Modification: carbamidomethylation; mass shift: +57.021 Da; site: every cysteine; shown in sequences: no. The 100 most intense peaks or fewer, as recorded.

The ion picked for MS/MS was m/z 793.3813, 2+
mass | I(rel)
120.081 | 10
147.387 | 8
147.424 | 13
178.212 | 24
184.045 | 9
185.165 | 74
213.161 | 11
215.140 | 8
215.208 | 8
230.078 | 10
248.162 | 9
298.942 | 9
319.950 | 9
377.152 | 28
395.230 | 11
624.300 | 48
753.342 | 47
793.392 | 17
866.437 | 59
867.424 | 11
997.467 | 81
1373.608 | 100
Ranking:
  VIDNFMIQ[Deamidated]GGDFTK | 99%
Formula: C71H108N16O23S
Calculated monoisotopic mass: 1584.7494 Da
Share of listed intensity explained: 76%
Bonds covered: 7 of 13
Neutral mass: 1584.748 Da
Peak labels: 1373.608 is y12, 997.467 is y9, 185.165 is a2, 866.437 is y8, 624.300 is y6, 753.342 is y7, 395.230 is y3, 213.161 is b2, 120.081 is immonium F, 230.078 is internal DN, 248.162 is y2

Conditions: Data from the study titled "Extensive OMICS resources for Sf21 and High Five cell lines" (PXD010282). Species listed for the study: Spodoptera frugiperda and Trichoplusia ni. Conditions of this sample: strain: High Five; material: cells; extract: tryptic peptides, high pH reversed-phase prefractionated; method: MaxQuant Andromeda peak list, HCD FTMS. Peptides were generated by digestion with trypsin. Peaks come from MaxQuant's processed lists, in which most multiply charged fragments are given as 1+.